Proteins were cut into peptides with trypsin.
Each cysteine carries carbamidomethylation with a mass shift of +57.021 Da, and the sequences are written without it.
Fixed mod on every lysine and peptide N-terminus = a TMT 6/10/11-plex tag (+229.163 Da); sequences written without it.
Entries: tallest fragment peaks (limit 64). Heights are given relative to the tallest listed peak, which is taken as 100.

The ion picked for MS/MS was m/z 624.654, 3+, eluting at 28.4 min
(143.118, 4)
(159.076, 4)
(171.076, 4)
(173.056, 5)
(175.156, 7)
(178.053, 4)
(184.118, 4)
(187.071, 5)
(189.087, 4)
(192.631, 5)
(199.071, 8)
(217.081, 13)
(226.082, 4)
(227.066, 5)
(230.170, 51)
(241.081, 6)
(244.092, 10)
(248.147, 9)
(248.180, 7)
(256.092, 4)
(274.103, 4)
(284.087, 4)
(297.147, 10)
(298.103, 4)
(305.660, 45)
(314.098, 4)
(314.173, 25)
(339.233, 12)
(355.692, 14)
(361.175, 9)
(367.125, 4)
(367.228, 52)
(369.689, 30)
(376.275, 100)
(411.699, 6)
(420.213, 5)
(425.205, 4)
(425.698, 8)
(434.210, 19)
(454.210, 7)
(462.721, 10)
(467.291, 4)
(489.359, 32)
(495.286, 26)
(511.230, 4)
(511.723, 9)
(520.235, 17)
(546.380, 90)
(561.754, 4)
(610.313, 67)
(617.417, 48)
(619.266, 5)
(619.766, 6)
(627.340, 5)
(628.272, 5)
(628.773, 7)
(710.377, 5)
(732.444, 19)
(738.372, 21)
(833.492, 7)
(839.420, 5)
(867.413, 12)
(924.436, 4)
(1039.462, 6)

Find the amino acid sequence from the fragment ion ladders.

The precursor m/z of 624.654 at charge 3+ translates to a neutral mass of 1870.940 Da.

y series, C-terminal residue first, counted from water plus a proton (19.018):
y1 376.275: +357.257 = K(+229.16)
y2 489.359: +113.084 = L/I
y3 546.380: +57.021 = G
y4 617.417: +71.037 = A
y5 732.444: +115.027 = D
y6 833.492: +101.048 = T
Gap between the last y ion and the whole peptide (MH+): 1038.46 = residues not identified by this step

From a start of one proton (1.007), the b ions read from the N-terminal end:
b1 367.228: +366.221 = H with the terminal +229.16
b2 495.286: +128.058 = Q
b3 610.313: +115.027 = D
b4 738.372: +128.059 = Q
b5 867.413: +129.041 = E
b6 924.436: +57.023 = G
b7 1039.462: +115.026 = D

Result: HQDQEGDTDAGLK, 1870.943 Da (calculated). Note that the steps do not separate L from I.

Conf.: very high
Assignments: {"y1": 376.275, "y2": 489.359, "y3": 546.380, "y4": 617.417, "y5": 732.444, "y6": 833.492, "b1": 367.228, "b1^2": 184.118, "b2": 495.286, "b2^2": 248.147, "b3": 610.313, "b3^2": 305.660, "b4": 738.372, "b4^2": 369.689, "b5": 867.413, "b5^2": 434.210, "b6": 924.436, "b6^2": 462.721, "b7": 1039.462, "b7^2": 520.235, "b9^2": 628.272, "b3-NH3^2": 297.147, "b4-NH3^2": 361.175, "b5-H2O^2": 425.205, "b5-NH3^2": 425.698, "b6-NH3^2": 454.210, "b7-H2O^2": 511.230, "b7-NH3^2": 511.723, "b8-H2O^2": 561.754, "b9-H2O^2": 619.266, "a1": 339.233, "a2": 467.291, "a4": 710.377, "a5": 839.420, "EG-CO internal": 159.076, "GD internal": 173.056, "EG internal": 187.071, "DT-CO internal": 189.087, "DT-H2O internal": 199.071, "DT internal": 217.081, "QD internal": 244.092, "GDT-H2O internal": 256.092, "GDT internal": 274.103, "whole tag": 230.170, "b9-H2O^2 M+1": 619.766, "b9^2 M+1": 628.773}